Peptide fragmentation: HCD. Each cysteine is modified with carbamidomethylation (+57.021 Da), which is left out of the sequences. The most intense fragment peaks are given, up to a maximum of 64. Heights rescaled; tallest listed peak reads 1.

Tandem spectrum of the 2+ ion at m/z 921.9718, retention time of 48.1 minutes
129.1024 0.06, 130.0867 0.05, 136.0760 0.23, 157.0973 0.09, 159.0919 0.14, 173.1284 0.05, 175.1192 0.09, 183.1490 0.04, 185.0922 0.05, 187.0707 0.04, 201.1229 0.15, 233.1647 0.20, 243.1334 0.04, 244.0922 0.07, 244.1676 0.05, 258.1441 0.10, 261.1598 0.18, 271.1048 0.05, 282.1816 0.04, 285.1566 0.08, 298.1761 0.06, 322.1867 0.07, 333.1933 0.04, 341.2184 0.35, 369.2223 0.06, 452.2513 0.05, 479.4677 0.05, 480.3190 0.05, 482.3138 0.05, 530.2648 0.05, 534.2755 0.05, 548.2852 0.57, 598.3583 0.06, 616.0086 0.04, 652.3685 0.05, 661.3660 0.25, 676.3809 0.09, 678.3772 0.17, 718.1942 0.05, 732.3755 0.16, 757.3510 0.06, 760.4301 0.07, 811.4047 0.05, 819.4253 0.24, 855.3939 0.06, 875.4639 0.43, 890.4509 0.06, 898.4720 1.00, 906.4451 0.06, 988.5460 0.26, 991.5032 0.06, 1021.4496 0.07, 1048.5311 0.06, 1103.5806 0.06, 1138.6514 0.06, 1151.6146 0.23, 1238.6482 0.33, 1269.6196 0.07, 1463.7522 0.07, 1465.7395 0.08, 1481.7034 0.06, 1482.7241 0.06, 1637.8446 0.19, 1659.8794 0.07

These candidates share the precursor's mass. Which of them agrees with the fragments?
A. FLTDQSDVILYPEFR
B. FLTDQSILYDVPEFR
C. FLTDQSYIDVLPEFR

FLTDQSYIDVLPEFR, labeled C. A count of matched b and y ions gives 7 for A, 7 for B and 12 for C.

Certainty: near certain, 99%
Fragment assignments: immonium Y at 136.08, y1 at 175.12, a2 at 233.16, internal DQ at 244.09, b2 at 261.16, y2 at 322.19, y4-H2O at 530.26, y4 at 548.29, y5 at 661.37, y12-H2O 2+ at 732.38, y6 at 760.43, b7 at 855.39, y7 at 875.46, y8 at 988.55, y9 at 1151.61, y10 at 1238.65, y12 at 1481.70